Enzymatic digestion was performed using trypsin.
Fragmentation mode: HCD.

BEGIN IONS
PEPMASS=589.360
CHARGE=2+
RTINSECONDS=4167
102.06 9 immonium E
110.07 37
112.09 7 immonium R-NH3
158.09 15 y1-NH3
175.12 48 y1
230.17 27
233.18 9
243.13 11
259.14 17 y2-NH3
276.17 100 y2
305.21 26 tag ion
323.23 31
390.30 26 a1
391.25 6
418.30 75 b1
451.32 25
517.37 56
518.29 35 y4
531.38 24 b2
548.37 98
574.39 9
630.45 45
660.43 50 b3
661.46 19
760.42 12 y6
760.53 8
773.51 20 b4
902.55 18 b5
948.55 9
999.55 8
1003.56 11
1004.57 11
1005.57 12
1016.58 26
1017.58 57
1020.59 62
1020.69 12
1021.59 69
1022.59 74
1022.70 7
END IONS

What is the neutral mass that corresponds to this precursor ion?
1176.705 Da; that is (m/z − 1.00728) times 2.

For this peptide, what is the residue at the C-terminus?
It is arginine (R).

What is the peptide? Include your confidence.
  [+304.2071]-LLELETR - 99%

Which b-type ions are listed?
b1, b2, b3, b4 and b5.

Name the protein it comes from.
Citron Rho-interacting kinase (CIT, O14578, Homo sapiens), residues 851 to 857.

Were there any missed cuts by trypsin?
No site was missed.

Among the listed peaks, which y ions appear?
y1, y2, y4 and y6.